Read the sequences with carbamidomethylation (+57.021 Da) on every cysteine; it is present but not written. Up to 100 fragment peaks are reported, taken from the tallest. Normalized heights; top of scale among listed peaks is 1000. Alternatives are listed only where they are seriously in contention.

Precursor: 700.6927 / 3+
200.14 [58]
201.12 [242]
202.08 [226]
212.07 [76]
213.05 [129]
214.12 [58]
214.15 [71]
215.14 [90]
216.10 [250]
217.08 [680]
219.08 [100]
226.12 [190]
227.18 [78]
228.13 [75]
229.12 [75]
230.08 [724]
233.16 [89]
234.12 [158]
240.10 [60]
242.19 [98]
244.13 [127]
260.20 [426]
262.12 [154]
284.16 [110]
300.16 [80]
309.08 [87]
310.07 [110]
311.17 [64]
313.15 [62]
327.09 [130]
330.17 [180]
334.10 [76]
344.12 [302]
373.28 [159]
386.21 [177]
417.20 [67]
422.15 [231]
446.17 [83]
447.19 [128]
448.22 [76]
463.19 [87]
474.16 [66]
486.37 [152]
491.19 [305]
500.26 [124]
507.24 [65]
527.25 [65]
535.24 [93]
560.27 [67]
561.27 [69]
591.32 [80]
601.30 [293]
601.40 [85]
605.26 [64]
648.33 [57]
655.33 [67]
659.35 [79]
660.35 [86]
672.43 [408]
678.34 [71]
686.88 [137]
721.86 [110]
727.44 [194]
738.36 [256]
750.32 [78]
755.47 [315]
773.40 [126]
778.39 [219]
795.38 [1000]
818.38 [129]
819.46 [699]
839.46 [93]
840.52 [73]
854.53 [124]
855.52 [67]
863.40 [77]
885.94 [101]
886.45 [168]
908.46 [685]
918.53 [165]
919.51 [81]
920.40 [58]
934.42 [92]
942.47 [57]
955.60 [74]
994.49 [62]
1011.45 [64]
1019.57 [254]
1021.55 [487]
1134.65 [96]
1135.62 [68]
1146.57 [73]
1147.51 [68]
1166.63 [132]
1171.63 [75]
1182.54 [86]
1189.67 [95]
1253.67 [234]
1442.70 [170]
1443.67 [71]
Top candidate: NDNFIDKSFTVM(ox)ADIILK
Probability correct: 0.65
Alternatives: NDNFIDKSFTVM(ox)ADLILK (confidence 0.30)
These differ only by I and L, which have the same mass.
Neutral mass: 2099.056 Da
Fragment annotation (top candidate): 260.20 -> y2, 373.28 -> y3, 486.37 -> y4, 601.40 -> y5, 672.43 -> y6, 819.46 -> y7, 918.53 -> y8, 1019.57 -> y9, 1166.63 -> y10, 1253.67 -> y11, 230.08 -> b2, 344.12 -> b3, 491.19 -> b4, 934.42 -> b8, 1182.54 -> b10, 242.19 -> y2-H2O, 755.47 -> y7-CH4SO, 854.53 -> y8-CH4SO, 212.07 -> b2-H2O, 213.05 -> b2-NH3, 327.09 -> b3-NH3, 474.16 -> b4-NH3, 202.08 -> a2, 463.19 -> a4, 300.16 -> internal-ADI, 334.10 -> internal-M(ox)AD, 447.19 -> internal-M(ox)ADI

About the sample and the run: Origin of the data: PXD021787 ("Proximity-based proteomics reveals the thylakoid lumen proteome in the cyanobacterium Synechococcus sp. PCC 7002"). Species in the dataset: Synechococcus sp. and Picosynechococcus sp. PCC 7002. Sample details: strain: PCC 7002; material: cells; medium: A+ medium, 37 °C, continuous light; treatment: biotin-phenol 2.5 mM 30 min then H2O2 10 mM 1 min (APEX2 labelling); extract: streptavidin enrichment of biotinylated proteins, on-bead trypsin digest. Peptides were produced with trypsin as the protease. Note that the instrument was Q Exactive HF-X. The peak lists were processed by MaxQuant, which moves fragments of known charge to their 1+ m/z.